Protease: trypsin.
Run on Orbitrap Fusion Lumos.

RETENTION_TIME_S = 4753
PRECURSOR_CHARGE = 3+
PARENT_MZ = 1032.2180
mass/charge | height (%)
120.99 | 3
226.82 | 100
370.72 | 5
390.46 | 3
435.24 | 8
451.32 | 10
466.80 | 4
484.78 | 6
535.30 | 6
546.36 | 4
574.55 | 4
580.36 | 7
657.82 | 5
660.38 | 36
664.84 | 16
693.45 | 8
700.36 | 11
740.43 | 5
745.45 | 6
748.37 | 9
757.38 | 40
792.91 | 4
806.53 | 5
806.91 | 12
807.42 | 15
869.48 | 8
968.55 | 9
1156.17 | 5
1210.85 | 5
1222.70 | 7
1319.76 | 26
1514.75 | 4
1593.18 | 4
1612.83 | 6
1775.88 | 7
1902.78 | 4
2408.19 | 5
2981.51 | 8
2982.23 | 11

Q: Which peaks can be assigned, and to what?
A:
370.72 → b4++
435.24 → b5++
451.32 → y1
484.78 → b6++
535.30 → b7++
546.36 → b2
580.36 → y2
660.38 → y9++
664.84 → b10++
693.45 → y3
700.36 → b11++
740.43 → b4
748.37 → b12-H2O++
757.38 → b12++
806.53 → y4
806.91 → b13++
807.42 → b13++ iso1
869.48 → b5
968.55 → b6
1222.70 → y8
1319.76 → y9
1612.83 → b13
1775.88 → b14

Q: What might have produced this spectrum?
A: [TMTpro]-QLGHEVTGSDANVYPPMSTLLEK[TMTpro] 98%